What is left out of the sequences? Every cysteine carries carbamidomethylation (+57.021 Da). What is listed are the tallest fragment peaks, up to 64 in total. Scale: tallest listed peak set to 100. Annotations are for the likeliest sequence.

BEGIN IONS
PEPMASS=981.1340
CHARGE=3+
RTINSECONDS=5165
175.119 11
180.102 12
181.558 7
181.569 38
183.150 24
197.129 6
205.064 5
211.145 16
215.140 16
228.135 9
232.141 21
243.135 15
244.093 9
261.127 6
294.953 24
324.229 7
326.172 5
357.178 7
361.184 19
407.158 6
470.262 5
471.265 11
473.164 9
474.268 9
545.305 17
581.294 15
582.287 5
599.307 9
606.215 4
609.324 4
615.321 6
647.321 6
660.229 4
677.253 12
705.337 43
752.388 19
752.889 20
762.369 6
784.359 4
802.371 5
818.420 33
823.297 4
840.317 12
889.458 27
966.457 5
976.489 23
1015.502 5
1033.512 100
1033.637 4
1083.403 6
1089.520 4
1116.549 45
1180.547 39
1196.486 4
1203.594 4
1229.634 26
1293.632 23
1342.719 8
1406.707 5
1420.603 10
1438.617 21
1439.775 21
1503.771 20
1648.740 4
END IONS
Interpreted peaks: 175.119 (y1 +R), 232.141 (y2 +G), 361.184 (y3 +E), 474.268 (y4 +L), 545.305 (y5 +A), 705.337 (y6 +C), 818.420 (y7 +L), 889.458 (y8 +A), 976.489 (y9 +S), 1033.512 (y10 +G), 1180.547 (y11 +M[+15.9949]), 1293.632 (y12 +I), 647.321 (y12++), 1406.707 (y13 +I), 1503.771 (y14 +P), 752.388 (y14++), 243.135 (b2 +EL), 470.262 (b4 +LN), 599.307 (b5 +E), 762.369 (b6 +Y), 966.457 (b8 +GF), 1438.617 (b13), 1648.740 (b15 +PI), 1015.502 (y10-H2O), 1116.549 (y11-CH4SO), 1229.634 (y12-CH4SO), 615.321 (y12-CH4SO++), 1342.719 (y13-CH4SO), 1439.775 (y14-CH4SO), 581.294 (b5-H2O), 802.371 (b7-NH3), 1420.603 (b13-H2O), 215.140 (a2), 183.150 (internal PI-CO), 205.064 (internal M[+15.9949]G), 211.145 (internal PI), 228.135 (internal LN), 244.093 (internal NE), 261.127 (internal IM[+15.9949]), 324.229 (internal PII), 357.178 (internal LNE), 407.158 (internal NEY), 471.265 (internal PIIM[+15.9949]), 752.889 (y14++ isotope)
Suggested sequence: ELLNEYGFDGDNAPIIM[+15.9949]GSALCALEGR
Confidence: confident
Calculated mass: 2940.3634 Da
Intensity explained: 82%
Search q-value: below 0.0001
Observed mass: 2940.380 Da

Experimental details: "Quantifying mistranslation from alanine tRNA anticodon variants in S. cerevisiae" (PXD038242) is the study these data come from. The sample was taken from Saccharomyces cerevisiae. The study measures how much alanine is wrongly incorporated into yeast proteins when cells express one of 57 alanine tRNAs with altered anticodons. Each strain carries a single-copy plasmid with one tRNA variant under doxycycline induction, and the proteome is analysed by LC-MS/MS to detect substitutions of the codon-specified amino acid by alanine. Bead-beating lysis, reduction/alkylation, LysC digestion (or Sulfo-NHS acetylation plus trypsin for Lys variants), C18 stage-tip desalting; C18 nanoLC 95-min gradient, Orbitrap Eclipse data-dependent HCD MS/MS. Sample conditions: material: cells; medium: medium lacking leucine and uracil. Protease used: trypsin. Spectra from Orbitrap Eclipse, fragmentation method HCD.